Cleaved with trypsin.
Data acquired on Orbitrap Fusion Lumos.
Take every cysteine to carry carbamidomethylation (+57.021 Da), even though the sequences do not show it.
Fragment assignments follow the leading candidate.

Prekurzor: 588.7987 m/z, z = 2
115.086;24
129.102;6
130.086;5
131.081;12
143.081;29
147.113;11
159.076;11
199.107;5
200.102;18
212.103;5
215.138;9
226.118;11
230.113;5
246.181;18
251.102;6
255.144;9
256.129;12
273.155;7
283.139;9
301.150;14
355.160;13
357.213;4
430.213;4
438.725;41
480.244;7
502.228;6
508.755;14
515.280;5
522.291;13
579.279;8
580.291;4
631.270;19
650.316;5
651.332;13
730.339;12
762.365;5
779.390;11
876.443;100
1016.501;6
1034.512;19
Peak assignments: {"115.086": "a(2)", "129.102": "y(1)-H2O", "130.086": "y(1)-NH3", "131.081": "int GT-CO", "143.081": "b(2)", "147.113": "y(1)", "159.076": "int GT", "199.107": "int TP", "200.102": "b(3)", "212.103": "int AGT-H2O", "226.118": "int PQ", "230.113": "int AGT", "246.181": "y(2)", "256.129": "int GTP", "273.155": "a(4)", "283.139": "b(4)-H2O", "301.150": "b(4)", "355.160": "int PQE", "357.213": "y(3)-H2O", "430.213": "y(7)-NH3++", "438.725": "y(7)++", "480.244": "y(8)-H2O++", "502.228": "int PQEF", "508.755": "y(9)-H2O++", "522.291": "y(4)", "631.270": "int PQEFE", "651.332": "y(5)", "730.339": "int PQEFEV", "762.365": "y(6)-NH3", "779.390": "y(6)", "876.443": "y(7)", "1016.501": "y(9)-H2O", "1034.512": "y(9)"}
Peptide call: AAGTPQEFEVK
Estimated confidence: 99%
Modifications: none; Formula: C52H81N13O18; Theoretical neutral mass: 1175.5823 Da; Precursor error: +0.5 ppm; Bond coverage: 8 of 10; Residues whose order the peaks leave open: F8-E9